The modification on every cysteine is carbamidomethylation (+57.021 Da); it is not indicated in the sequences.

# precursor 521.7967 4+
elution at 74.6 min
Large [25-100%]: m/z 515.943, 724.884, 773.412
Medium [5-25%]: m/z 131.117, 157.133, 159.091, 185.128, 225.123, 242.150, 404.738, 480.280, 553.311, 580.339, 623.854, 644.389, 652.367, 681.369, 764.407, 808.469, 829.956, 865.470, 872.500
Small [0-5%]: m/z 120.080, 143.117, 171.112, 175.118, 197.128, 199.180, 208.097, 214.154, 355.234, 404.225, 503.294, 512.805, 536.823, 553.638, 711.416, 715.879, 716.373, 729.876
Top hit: LQLALPSDSSLHLRPPSPR (confidence 0.99)
Precursor mass error: +1.9 ppm
Intensity explained: 79%
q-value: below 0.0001
Protein: Cupin domain-containing protein (TGME49_213040, S8F8V9)
Precursor neutral mass: 2083.158 Da
Stretches of unproven order: L1-Q2, H12-R14, P15-P18
Fragment ions: 773.412 y14++, 724.884 y13++, 515.943 y14+++, 623.854 y11++, 242.150 b2, 681.369 y12++, 185.128 int. LA, 829.956 y15++, 157.133 int. LA-CO, 225.123 b2-NH3, 553.311 y5, 764.407 y14-H2O++, 865.470 y16++, 480.280 y8++, 580.339 y10++, 355.234 b3, 553.638 y15+++, 536.823 y9++, 716.373 y13-NH3++, 214.154 a2, 175.118 y1, 715.879 y13-H2O++

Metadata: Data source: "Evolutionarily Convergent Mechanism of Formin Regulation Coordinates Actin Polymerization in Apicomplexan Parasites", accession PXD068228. Organism of origin: Toxoplasma gondii ME49. Conditions of this sample: strain: ME49; extract: in-gel tryptic digest. Protease for the digest: trypsin. Acquisition was done on Orbitrap Eclipse.